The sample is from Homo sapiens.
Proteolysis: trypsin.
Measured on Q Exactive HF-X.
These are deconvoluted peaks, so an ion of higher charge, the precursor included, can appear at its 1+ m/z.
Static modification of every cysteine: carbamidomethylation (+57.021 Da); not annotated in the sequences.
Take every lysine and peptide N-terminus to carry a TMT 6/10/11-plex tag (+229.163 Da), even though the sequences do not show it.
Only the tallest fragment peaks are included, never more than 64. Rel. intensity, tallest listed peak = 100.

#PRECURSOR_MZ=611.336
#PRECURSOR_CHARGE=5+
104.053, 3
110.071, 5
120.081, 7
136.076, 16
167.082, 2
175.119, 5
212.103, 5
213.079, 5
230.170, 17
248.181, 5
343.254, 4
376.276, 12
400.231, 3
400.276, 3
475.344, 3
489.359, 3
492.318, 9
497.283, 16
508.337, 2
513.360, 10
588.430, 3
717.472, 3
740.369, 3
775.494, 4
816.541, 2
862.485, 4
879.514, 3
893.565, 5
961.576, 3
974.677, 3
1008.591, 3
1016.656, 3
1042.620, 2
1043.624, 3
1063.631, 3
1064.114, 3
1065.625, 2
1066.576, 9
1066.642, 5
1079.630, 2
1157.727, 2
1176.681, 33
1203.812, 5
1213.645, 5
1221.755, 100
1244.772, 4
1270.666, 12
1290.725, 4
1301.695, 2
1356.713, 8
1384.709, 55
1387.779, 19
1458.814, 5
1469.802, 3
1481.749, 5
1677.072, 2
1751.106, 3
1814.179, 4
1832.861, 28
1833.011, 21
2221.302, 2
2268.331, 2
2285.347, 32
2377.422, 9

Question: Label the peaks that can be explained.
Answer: 376.276 (y1+ +K); 893.565 (y3+ +KC); 1008.591 (y4+ +D); 1079.630 (y5+ +A); 1176.681 (y6+ +P); 1290.725 (y7+ +N); 1387.779 (y8+ +P); 1458.814 (y9+ +A); 862.485 (b3+ +CKD); 1066.576 (b5+ +GF); 1213.645 (b6+ +F); 1270.666 (b7+ +G); 1384.709 (b8+ +N); 1481.749 (b9+ +P); 1356.713 (a8+); 120.081 (Imm-F); 230.170 (intact tag)

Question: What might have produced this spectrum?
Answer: CKDGFFGNPLAPNPADKCK [0.99]